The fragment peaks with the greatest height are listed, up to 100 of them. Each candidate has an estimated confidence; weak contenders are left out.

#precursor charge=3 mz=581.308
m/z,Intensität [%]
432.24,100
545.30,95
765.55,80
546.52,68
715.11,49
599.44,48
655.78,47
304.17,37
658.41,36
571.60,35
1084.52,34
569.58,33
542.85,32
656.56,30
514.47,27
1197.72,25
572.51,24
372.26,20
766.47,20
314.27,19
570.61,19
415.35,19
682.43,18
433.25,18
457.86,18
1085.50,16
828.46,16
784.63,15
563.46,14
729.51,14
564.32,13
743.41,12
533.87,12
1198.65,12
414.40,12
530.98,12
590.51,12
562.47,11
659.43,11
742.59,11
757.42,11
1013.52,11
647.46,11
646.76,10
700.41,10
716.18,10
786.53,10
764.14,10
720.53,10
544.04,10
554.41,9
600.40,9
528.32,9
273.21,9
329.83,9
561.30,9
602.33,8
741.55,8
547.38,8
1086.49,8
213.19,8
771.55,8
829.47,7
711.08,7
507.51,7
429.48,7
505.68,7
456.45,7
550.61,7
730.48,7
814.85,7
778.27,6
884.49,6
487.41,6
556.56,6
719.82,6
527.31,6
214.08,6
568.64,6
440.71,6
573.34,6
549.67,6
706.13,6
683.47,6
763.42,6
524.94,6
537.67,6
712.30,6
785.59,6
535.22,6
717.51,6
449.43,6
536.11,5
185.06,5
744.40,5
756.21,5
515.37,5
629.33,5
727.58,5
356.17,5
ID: IVTPGTISDEALLQER (fairly confident)
Molecular formula: C75H128N20O27
Calculated mass: 1740.9258 Da
Share of listed intensity explained: 52%
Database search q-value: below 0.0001
Residues the ladder does not order: P4-I7
Identified fragments: 213.19 b2; 273.21 y4++; 304.17 y2; 314.27 b3; 329.83 y5++; 432.24 y3; 433.25 y3 isotope; 487.41 y8++; 527.31 y4-H2O; 528.32 y4-NH3; 530.98 y9++; 533.87 b11-H2O++; 542.85 b11++; 545.30 y4; 590.51 b12-H2O++; 599.44 b12++; 655.78 b13++; 658.41 y5; 659.43 y5 isotope; 682.43 b7; 683.47 b7 isotope; 715.11 y13++; 729.51 y6; 730.48 y6 isotope; 765.55 y14++; 784.63 b15++; 814.85 y15++; 884.49 b9; 1013.52 b10; 1084.52 b11; 1085.50 b11 isotope; 1197.72 b12; 1198.65 b12 isotope

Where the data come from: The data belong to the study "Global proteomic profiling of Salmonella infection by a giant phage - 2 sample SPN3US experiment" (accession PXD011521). Proteolysis: trypsin. For these measurements the instrument was LTQ Orbitrap Velos. Low-resolution MS/MS; allow 0.5 m/z on fragment masses.